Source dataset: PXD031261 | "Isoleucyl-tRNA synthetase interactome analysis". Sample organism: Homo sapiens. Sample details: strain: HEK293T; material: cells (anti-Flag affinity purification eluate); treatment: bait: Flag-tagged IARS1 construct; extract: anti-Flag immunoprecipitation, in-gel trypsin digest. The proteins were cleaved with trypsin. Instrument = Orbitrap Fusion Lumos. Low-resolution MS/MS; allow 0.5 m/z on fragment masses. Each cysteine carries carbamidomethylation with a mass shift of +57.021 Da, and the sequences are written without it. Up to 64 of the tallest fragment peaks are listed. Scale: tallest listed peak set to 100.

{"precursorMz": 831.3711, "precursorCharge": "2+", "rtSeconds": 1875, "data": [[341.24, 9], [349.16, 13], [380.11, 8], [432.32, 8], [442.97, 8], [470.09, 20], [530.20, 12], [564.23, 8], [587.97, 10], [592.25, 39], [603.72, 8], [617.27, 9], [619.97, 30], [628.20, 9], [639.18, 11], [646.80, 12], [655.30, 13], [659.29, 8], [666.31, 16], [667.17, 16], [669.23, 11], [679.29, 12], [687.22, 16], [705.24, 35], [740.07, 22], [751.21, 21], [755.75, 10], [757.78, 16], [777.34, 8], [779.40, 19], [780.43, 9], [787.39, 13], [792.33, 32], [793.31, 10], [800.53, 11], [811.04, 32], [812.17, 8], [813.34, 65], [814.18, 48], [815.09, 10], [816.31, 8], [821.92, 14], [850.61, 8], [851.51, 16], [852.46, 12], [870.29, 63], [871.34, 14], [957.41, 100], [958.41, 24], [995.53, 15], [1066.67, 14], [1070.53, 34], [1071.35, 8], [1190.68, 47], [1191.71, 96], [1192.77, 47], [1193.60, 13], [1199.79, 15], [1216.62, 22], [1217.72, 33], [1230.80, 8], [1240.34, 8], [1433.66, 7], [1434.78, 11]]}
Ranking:
* DFTEVLSPNM(+15.99)YN(+0.98)SK (prob. 0.45)
* anything else (prob. 0.55)
Measured neutral mass: 1660.728 Da
Matched peaks: {"349.16": "y3", "659.29": "y5", "870.29": "y7", "957.41": "y8", "1070.53": "y9", "592.25": "b5", "705.24": "b6", "792.33": "b7", "687.22": "b6-H2O", "564.23": "a5", "793.31": "b7 13C", "871.34": "y7 13C", "958.41": "y8 13C", "1071.35": "y9 13C"}